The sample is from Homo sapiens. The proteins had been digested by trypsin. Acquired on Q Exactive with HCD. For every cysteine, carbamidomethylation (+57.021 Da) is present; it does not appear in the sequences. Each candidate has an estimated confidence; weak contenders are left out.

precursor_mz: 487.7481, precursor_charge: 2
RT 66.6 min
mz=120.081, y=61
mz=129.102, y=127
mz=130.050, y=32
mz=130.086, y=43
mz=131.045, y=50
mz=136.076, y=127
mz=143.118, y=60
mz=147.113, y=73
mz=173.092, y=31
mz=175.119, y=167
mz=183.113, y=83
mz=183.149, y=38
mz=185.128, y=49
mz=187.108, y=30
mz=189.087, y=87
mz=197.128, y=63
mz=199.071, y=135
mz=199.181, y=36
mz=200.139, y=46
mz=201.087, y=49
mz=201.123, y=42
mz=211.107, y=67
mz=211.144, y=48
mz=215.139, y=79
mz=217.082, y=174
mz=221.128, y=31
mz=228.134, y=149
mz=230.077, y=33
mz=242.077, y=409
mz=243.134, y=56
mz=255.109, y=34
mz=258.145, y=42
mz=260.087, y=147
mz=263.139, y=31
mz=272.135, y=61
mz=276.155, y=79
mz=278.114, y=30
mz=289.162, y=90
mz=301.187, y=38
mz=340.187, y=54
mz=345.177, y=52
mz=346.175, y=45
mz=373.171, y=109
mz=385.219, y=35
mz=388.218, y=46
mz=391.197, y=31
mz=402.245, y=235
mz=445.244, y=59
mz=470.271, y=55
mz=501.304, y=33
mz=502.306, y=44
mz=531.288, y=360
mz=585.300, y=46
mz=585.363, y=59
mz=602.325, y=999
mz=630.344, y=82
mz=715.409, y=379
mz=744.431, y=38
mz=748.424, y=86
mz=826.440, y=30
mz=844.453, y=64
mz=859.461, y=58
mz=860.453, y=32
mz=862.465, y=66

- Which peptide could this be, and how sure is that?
  #1 [+43.0058]-SEIAELNR 90%

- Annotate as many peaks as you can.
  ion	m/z
y5	602.325
b2-18	242.077
y6	715.409
y4	531.288
y3	402.245
y1	175.119
internal LN	228.134
b2	260.087
b3	373.171
y2	289.162
internal EI-28	215.139
y7	844.453
y2-17	272.135
internal EI	243.134
a3	345.177
b1	131.045
internal AE	201.087
internal IA	185.128
y5-17	585.300
internal LN-28	200.139
y3-17	385.219
internal AE-28	173.092
y7-18	826.440

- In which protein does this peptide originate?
  Keratin, type II cytoskeletal 4 (KRT4, P19013), residues 353 to 360.